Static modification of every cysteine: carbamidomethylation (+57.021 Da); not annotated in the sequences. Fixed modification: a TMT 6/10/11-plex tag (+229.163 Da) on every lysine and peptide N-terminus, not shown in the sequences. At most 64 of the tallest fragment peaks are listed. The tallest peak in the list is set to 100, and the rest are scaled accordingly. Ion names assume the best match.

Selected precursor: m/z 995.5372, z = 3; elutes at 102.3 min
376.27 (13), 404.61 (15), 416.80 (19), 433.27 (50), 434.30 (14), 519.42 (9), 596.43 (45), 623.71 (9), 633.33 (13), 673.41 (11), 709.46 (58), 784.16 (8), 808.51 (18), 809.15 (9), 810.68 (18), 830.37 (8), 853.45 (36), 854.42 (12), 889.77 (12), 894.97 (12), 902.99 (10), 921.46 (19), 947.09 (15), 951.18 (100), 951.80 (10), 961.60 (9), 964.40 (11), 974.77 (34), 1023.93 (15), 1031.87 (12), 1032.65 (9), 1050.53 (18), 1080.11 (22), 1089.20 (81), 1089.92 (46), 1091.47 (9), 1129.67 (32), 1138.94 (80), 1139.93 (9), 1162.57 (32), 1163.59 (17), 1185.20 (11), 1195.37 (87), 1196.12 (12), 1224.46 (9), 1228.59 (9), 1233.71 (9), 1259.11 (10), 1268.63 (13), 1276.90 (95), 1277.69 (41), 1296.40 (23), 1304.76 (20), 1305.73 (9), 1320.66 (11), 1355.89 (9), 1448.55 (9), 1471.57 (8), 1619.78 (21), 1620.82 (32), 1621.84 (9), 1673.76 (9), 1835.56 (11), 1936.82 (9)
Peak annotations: {"1276.90": "b21^2", "1195.37": "b20^2", "1089.20": "b18^2", "1138.94": "b19^2", "709.46": "y4", "433.27": "y2", "596.43": "y3", "853.45": "b6 or b14^2", "1129.67": "b19-H2O^2", "1162.57": "b9", "1296.40": "b22-H2O^2", "1080.11": "b18-H2O^2", "921.46": "y6", "808.51": "y5", "1163.59": "b9 iso1", "434.30": "y2 iso1", "376.27": "y1", "1320.66": "b11", "902.99": "y14-H2O^2"}
Suggested sequence: AYSSSQPVISAQEQETQIVLYGK, probable
Theoretical neutral mass: 2983.5908 Da; Mass error: -0.3 ppm; Backbone bonds with an ion: 8 of 22; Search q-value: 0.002; Protein: Bifunctional 3'-5' exonuclease/ATP-dependent helicase WRN (WRN, Q14191); Position in protein: 1137-1159; Organism: Homo sapiens

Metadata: The sample comes from Homo sapiens. Recorded for this sample: fraction: 5. The protease here was trypsin. How were the spectra acquired? On Orbitrap Fusion Lumos, using CID. Fragment masses are of low resolution, good to about 0.5 m/z.